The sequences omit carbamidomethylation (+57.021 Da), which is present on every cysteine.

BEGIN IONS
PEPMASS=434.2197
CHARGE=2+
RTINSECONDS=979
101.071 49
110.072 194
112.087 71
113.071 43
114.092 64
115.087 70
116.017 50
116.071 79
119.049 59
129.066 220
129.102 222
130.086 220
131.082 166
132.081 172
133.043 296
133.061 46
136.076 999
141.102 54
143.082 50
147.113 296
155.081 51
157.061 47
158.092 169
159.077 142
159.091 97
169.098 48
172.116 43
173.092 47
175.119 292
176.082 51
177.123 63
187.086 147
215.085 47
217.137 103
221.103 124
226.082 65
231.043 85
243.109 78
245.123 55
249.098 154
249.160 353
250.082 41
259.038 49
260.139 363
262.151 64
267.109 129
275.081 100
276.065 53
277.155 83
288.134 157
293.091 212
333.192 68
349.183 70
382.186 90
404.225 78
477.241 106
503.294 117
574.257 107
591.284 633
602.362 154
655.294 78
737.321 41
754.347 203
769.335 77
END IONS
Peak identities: immonium Q at 101.071; immonium R-NH3 at 112.087; immonium Y at 136.076; y1-NH3 at 158.092; y1 at 175.119; y2-NH3 at 245.123; a2 at 249.160; y2 at 262.151; b2 at 277.155; y3 at 349.183; y4 at 477.241; y5-NH3 at 574.257; y5 at 591.284; y6-NH3 at 737.321; y6 at 754.347
Candidate sequences:
1) LYNQSSR (99%)
Mods: none; Molecular formula: C36H58N12O13; Calculated monoisotopic mass: 866.4246 Da; Mass error: +0.2 ppm; Intensity explained: 38%; Backbone bonds with an ion: 6 of 6; From protein: CDP-diacylglycerol--inositol 3-phosphatidyltransferase (bma-pisy-1, A0A0I9R3D3); Location: 56-62; Taxon: Brugia malayi; Neutral mass: 866.425 Da; Residues whose order the peaks leave open: none

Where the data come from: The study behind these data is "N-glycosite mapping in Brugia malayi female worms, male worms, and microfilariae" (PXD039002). The biological material was derived from Brugia malayi. Sample details: material: microfilariae; time: microfilariae; treatment: PNGase F deglycosylation in 18O water; extract: total tryptic peptides (no enrichment). The sample was digested using trypsin. Which instrument and fragmentation? Q Exactive and HCD.